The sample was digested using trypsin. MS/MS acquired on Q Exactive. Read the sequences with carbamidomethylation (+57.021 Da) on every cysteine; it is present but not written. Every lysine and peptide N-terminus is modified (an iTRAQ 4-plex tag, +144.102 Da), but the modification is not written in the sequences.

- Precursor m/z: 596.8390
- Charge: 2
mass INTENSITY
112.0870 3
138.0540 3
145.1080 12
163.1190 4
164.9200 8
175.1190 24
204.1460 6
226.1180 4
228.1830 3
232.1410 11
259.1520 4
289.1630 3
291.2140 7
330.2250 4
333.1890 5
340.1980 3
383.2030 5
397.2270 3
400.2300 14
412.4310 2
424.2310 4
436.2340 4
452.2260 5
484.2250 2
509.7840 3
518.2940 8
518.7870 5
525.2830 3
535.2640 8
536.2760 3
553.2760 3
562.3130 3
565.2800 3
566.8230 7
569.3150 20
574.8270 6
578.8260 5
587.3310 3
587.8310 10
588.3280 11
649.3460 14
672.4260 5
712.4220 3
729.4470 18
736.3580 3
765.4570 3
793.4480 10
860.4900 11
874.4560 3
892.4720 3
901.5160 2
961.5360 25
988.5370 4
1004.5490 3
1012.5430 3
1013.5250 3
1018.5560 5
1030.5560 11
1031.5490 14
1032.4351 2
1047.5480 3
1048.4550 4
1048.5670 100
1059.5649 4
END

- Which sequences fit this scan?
  STMGKPQR
Reliability: very strong

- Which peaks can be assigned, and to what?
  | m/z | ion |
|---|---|
| 112.09 | immonium R-17 |
| 145.11 | intact tag |
| 175.12 | y1 |
| 204.15 | a1 |
| 232.14 | b1 |
| 333.19 | b2 |
| 383.20 | y3-17 |
| 397.23 | b5^2 |
| 400.23 | y3 |
| 436.23 | a3 |
| 509.78 | b7^2 |
| 562.31 | internal TMGK |
| 587.83 | p-18^2 |
| 588.33 | p-17^2 |
| 672.43 | y4 |
| 712.42 | y5-17 |
| 729.45 | y5 |
| 765.46 | a5 |
| 793.45 | b5 |
| 860.49 | y6 |
| 961.54 | y7 |
| 1018.56 | b7 |

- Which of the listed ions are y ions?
  y1, y3, y4, y5, y6 and y7.

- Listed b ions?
  b1, b2, b5 and b7.

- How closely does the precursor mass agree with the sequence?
  The calculated m/z comes out at 596.8392, for an error of -0.3 ppm.